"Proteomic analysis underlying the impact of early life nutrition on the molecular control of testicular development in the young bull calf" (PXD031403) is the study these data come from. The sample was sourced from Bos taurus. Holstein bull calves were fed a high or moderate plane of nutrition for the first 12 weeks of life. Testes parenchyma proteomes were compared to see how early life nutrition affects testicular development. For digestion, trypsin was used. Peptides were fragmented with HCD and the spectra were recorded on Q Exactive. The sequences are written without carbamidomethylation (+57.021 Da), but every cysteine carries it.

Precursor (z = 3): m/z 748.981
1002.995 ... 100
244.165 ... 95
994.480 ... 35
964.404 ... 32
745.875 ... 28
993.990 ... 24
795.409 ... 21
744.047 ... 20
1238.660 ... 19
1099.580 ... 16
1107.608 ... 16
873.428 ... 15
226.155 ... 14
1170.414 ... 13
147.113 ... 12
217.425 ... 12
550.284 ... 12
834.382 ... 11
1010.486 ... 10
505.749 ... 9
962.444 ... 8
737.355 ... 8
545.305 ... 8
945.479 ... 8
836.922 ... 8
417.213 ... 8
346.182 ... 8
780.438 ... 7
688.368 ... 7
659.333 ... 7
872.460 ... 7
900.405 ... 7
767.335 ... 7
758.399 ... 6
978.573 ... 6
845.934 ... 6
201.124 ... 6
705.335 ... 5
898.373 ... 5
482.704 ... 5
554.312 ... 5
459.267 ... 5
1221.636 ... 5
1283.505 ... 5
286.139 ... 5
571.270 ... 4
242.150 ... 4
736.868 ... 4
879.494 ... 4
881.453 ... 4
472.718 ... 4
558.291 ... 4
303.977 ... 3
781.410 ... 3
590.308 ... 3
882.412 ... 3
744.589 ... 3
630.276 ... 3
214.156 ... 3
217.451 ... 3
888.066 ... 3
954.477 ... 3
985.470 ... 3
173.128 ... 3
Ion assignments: y3 (346.18), y4 (459.27), y5 (590.31), y6 (705.34), y7 (834.38), y8 (962.44), b10 (1170.41), b11 (1283.51), y8-H2O^2+ (472.72)
Proposed peptides:
* DEENHEESEALQEDMLGNR	good, 90%
Mods: none
Molecular formula: C88H137N27O40S
Explained intensity: 8%
Bonds covered: 7 of 18
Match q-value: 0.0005
Protein match: Cell division cycle and apoptosis regulator protein 1 (CCAR1, Q17R04)
Location: 984-1002
Residues the ladder does not order: D1-A10, G17-R19